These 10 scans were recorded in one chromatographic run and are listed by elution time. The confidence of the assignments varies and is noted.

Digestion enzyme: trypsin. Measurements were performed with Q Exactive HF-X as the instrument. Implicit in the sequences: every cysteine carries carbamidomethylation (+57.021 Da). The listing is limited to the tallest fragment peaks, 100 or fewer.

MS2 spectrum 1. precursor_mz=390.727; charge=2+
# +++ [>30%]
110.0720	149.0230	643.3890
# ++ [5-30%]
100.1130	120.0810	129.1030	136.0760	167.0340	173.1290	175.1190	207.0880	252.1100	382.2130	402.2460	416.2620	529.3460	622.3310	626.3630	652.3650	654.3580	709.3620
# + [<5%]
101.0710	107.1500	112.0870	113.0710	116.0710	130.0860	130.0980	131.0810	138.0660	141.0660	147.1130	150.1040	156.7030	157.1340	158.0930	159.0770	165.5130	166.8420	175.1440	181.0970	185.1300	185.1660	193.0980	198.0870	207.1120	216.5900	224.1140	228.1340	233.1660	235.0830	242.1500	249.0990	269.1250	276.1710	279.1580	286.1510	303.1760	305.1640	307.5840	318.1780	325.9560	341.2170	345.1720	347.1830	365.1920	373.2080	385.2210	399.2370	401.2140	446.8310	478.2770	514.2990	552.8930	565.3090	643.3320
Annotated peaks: 175.1190 [y(1) +R]; 303.1760 [y(2) +Q]; 416.2620 [y(3) +L]; 643.3890 [y(6) +GVA]; 365.1920 [b(4)]; 478.2770 [b(5) +L]; 158.0930 [y(1)-NH3]; 286.1510 [y(2)-NH3]; 399.2370 [y(3)-NH3]; 626.3630 [y(6)-NH3]; 347.1830 [b(4)-H2O]; 382.2130 [parent-NH3²⁺]; 228.1340 [int GVA]; 341.2170 [int GVAL]; 101.0710 [imm(Q)]; 110.0720 [imm(H)]; 112.0870 [imm(R-NH3)]
Possible peptides:
1) HGVALQR - very weak
Measured neutral mass: 779.439 Da

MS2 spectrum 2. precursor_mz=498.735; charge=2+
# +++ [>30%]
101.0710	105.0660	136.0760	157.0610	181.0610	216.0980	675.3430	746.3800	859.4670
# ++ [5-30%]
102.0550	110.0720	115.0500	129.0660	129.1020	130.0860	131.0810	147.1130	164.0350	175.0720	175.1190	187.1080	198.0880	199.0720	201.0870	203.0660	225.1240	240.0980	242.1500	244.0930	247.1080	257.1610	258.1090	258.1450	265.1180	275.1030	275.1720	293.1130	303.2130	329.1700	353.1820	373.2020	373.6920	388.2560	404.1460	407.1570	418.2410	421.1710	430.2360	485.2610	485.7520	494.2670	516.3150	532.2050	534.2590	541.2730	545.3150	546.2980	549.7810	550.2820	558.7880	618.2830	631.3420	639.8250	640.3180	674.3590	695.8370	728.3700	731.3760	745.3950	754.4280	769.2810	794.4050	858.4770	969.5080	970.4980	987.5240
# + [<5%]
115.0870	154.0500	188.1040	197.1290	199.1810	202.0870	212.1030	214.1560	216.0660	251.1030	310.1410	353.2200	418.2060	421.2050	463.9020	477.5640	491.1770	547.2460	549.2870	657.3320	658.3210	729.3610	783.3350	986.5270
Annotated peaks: 147.1130 [y(1) +K]; 275.1720 [y(2) +Q]; 388.2560 [y(3) +L]; 516.3150 [y(4) +Q]; 631.3420 [y(5) +D]; 794.4050 [y(6) +Y]; 203.0660 [b(2) +SD]; 129.1020 [y(1)-H2O]; 130.0860 [y(1)-NH3]; 257.1610 [y(2)-H2O]; 258.1450 [y(2)-NH3]; 175.0720 [a(2)]; 101.0710 [imm(Q)]; 136.0760 [imm(Y)]
Possible peptides:
1) SDYDQLQK - very strong
Formula: C42H65N11O17 | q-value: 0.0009 | Measured neutral mass: 995.455 Da | Order not fixed by the main ion series: S1-D2

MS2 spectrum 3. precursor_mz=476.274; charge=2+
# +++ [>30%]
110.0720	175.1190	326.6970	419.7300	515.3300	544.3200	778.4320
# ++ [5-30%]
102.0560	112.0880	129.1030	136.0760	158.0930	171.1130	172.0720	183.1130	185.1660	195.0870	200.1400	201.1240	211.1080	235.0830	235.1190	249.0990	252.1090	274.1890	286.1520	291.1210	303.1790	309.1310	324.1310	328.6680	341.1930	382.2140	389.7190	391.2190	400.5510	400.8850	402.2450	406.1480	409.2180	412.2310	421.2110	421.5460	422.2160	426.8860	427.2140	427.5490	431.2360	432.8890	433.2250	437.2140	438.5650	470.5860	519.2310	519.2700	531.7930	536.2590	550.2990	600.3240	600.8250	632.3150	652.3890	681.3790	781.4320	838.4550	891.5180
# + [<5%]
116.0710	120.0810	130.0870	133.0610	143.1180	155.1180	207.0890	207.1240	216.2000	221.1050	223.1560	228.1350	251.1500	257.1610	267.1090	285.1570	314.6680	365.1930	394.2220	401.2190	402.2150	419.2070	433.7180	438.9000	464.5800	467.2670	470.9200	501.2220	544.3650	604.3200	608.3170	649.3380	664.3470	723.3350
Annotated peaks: 175.1190 [y(1) +R]; 402.2450 [y(3) +NI]; 515.3300 [y(4) +L]; 251.1500 [b(2) +HI]; 437.2140 [b(4) +GE]; 550.2990 [b(5) +L]; 664.3470 [b(6) +N]; 158.0930 [y(1)-NH3]; 419.2070 [b(4)-H2O]; 223.1560 [a(2)]; 409.2180 [a(4)]; 467.2670 [parent-H2O²⁺]; 102.0560 [imm(E)]; 110.0720 [imm(H)]; 112.0880 [imm(R-NH3)]
Possible peptides:
1) HIGELNIR - weak
Measured neutral mass: 950.533 Da

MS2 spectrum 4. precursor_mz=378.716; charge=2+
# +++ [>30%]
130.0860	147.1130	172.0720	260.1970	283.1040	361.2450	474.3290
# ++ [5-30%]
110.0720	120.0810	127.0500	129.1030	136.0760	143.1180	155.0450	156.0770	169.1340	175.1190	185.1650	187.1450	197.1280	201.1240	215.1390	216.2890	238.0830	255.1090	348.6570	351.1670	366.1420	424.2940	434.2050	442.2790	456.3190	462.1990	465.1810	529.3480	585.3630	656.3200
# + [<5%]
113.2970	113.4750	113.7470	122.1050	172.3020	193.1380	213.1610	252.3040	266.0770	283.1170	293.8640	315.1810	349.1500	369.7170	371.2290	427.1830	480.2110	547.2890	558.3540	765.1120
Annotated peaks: 147.1130 [y(1) +K]; 260.1970 [y(2) +L]; 456.3190 [y(4) +VP]; 585.3630 [y(5) +E]; 172.0720 [b(2) +GN]; 129.1030 [y(1)-H2O]; 130.0860 [y(1)-NH3]; 155.0450 [b(2)-NH3]; 283.1040 [b(3)-H2O]; 480.2110 [b(5)-NH3]; 169.1340 [int VP-CO]; 197.1280 [int VP]
Possible peptides:
1) GNEVPLK - weak
Measured neutral mass: 755.417 Da

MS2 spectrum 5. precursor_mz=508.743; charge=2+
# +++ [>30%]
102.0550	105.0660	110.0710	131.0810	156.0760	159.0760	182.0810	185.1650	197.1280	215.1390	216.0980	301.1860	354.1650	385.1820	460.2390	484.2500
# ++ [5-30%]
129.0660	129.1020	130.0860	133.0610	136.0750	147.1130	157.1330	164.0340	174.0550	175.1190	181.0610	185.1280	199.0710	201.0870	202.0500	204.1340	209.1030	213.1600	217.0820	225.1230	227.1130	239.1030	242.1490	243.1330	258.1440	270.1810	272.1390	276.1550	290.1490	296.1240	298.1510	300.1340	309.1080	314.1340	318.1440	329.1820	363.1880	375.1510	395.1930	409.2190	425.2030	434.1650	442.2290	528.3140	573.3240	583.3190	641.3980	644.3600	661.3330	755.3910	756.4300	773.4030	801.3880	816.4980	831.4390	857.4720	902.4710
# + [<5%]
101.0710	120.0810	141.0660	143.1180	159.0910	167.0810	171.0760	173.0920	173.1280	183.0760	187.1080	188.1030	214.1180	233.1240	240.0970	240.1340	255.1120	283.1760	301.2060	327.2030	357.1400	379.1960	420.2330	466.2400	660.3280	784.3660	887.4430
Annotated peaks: -
Possible peptides: no peptide assigned
Measured neutral mass: 1015.471 Da

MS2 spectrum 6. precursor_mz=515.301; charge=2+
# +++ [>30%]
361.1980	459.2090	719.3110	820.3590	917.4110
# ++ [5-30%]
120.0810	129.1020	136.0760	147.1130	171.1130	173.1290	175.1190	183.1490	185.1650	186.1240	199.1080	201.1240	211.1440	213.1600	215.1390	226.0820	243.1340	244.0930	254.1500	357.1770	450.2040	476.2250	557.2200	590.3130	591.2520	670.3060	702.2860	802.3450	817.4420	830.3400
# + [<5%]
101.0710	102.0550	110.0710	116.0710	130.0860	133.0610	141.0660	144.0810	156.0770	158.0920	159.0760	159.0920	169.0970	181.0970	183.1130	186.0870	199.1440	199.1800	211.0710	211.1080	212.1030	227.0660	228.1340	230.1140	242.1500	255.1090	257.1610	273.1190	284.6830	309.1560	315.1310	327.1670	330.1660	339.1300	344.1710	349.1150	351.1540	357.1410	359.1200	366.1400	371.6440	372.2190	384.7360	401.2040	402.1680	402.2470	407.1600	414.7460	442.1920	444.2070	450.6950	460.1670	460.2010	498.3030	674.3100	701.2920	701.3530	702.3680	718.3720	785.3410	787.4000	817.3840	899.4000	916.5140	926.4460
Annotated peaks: 147.1130 [y(1) +K]; 590.3130 [y(5)]; 718.3720 [y(6) +Q]; 817.4420 [y(7) +V]; 916.5140 [y(8) +V]; 213.1600 [b(2) +IV]; 129.1020 [y(1)-H2O]; 130.0860 [y(1)-NH3]; 460.2010 [y(4)-NH3]; 230.1140 [y(4)-H2O²⁺]; 701.3530 [y(6)-NH3]; 185.1650 [a(2)]; 101.0710 [imm(Q)]
Possible peptides:
1) IVVQIDNTK - moderate
Measured neutral mass: 1028.587 Da
Likely co-fragmented peptide: IPTQDDWR, charge 2, m/z 515.75; its peaks: 175.1190 [y(1)]; 211.1440 [b(2)]; 361.1980 [y(2)]; 476.2250 [y(3)]; 591.2520 [y(4)]; 670.3060 [b(6)]; 719.3110 [y(5)]; 820.3590 [y(6)]; 917.4110 [y(7)]

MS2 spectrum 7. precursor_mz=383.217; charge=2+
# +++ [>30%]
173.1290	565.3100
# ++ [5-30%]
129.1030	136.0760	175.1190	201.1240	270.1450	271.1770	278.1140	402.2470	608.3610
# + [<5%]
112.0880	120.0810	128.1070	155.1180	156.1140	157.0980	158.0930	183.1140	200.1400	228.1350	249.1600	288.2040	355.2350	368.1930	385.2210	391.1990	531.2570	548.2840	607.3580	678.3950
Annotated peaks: 175.1190 [y(1) +R]; 288.2040 [y(2) +L]; 402.2470 [y(4) +GG]; 565.3100 [y(5) +Y]; 678.3950 [y(6) +I]; 201.1240 [b(2) +SI]; 158.0930 [y(1)-NH3]; 271.1770 [y(2)-NH3]; 385.2210 [y(4)-NH3]; 548.2840 [y(5)-NH3]; 183.1140 [b(2)-H2O]; 173.1290 [a(2)]; 228.1350 [int GGL]; 278.1140 [int YGG]; 391.1990 [int IYGG]; 112.0880 [imm(R-NH3)]; 136.0760 [imm(Y)]
Possible peptides:
1) SIYGGLR - strong
Formula: C34H56N10O10 | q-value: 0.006 | Measured neutral mass: 764.419 Da | Order not fixed by the main ion series: none

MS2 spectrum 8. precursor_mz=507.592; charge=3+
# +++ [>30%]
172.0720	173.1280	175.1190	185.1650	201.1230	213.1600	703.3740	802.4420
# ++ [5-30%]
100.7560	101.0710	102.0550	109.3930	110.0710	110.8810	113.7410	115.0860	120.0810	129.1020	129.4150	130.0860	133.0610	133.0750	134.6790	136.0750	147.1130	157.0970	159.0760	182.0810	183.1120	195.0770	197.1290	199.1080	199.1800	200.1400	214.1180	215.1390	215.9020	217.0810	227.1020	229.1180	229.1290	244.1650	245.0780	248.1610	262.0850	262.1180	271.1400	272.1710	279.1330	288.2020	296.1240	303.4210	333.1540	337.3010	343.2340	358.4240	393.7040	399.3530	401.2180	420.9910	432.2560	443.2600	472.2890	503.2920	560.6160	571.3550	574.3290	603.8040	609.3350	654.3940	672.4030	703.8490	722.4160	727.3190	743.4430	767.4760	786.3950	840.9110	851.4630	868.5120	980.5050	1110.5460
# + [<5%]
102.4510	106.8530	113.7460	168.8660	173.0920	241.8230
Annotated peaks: 147.1130 [y(1) +K]; 343.2340 [y(3) +PV]; 609.3350 [y(5) +EH]; 722.4160 [y(6) +I]; 851.4630 [y(7) +E]; 980.5050 [y(8) +E]; 603.8040 [y(10)²⁺ +PE]; 201.1230 [b(2) +SL]; 129.1020 [y(1)-H2O]; 130.0860 [y(1)-NH3]; 183.1120 [b(2)-H2O]; 173.1280 [a(2)]; 727.3190 [int PEEEIE]; 102.0550 [imm(E)]; 110.0710 [imm(H)]
Possible peptides:
1) SLNPEEEIEHPVK - very strong
Formula: C66H105N17O24 | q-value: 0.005 | Measured neutral mass: 1519.754 Da | Order not fixed by the main ion series: S1-L2, P4-E5, E9-H10, P11-V12

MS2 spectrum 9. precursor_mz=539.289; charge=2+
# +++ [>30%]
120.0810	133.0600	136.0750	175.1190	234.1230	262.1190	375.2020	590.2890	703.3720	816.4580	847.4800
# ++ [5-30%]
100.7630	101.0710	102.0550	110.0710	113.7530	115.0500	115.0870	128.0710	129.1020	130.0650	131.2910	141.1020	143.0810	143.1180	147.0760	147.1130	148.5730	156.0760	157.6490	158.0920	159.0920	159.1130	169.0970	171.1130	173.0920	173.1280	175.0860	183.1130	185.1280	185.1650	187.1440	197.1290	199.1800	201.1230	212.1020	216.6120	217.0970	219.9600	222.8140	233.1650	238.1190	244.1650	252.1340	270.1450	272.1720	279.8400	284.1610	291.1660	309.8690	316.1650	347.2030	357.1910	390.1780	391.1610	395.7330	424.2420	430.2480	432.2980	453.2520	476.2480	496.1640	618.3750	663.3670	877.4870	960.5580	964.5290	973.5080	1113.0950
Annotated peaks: 147.1130 [y(1) +K]; 476.2480 [y(5)]; 590.2890 [y(6) +N]; 703.3720 [y(7) +L]; 816.4580 [y(8) +L]; 262.1190 [b(2) +NF]; 375.2020 [b(3) +L]; 129.1020 [y(1)-H2O]; 357.1910 [b(3)-H2O]; 234.1230 [a(2)]; 115.0500 [int GG]; 101.0710 [imm(Q)]; 120.0810 [imm(F)]
Possible peptides:
1) NFLLNGGSQK - very strong
Formula: C47H76N14O15 | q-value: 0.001 | Measured neutral mass: 1076.563 Da | Order not fixed by the main ion series: N1-F2, G6-Q9

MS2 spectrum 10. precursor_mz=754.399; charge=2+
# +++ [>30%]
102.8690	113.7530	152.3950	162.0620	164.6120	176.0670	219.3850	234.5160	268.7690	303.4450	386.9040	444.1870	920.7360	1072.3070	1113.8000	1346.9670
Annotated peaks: -
Possible peptides: none found
Measured neutral mass: 1506.783 Da